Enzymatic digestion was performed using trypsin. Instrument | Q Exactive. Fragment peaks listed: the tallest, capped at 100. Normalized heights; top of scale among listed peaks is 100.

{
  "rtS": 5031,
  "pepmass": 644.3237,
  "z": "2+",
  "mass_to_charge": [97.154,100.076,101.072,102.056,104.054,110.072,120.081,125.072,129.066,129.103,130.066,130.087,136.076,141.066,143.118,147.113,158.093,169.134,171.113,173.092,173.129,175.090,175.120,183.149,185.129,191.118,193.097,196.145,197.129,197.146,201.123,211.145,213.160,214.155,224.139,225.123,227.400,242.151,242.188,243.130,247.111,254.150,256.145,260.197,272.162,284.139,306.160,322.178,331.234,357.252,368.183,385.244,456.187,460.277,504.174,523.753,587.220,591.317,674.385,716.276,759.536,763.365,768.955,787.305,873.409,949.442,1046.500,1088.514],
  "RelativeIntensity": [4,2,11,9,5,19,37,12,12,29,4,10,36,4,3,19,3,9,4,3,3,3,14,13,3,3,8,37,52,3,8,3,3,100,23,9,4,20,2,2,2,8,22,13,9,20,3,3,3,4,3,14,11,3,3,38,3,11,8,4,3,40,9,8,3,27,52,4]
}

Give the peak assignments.
a(2) 214.155, y(9) 1046.500, y(7) 763.365, y(9)^2 523.753, y(1)-H2O 129.103, y(8) 949.442, b(2)-H2O 224.139, internal-PW-CO 256.145, b(2) 242.151, internal-PW 284.139, y(1) 147.113, y(2) 260.197, internal-LP-CO 183.149, y(5) 591.317, a(1) 101.072, internal-PWGD 456.187, y(1)-NH3 130.087, Imm-E 102.056, b(2)-NH3 225.123, Imm-M 104.054, internal-PWGDME 716.276, internal-LP 211.145, y(4) 460.277, internal-AL 185.129, y(3) 331.234, b(3)-NH3 322.178, y(2)-H2O 242.188

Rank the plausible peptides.
QLPWGDMEALK - 0.99

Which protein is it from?
Acetylornithine aminotransferase (argD, A1B3N9), residues 158 to 168.

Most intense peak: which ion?
Identity of m/z 214.155: a(2) - the first 2 residues (QL), charge 1+, minus CO.

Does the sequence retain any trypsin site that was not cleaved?
No missed cleavages.

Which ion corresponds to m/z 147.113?
The peak at m/z 147.113 belongs to y(1), i.e. the last residue (K), charge 1+.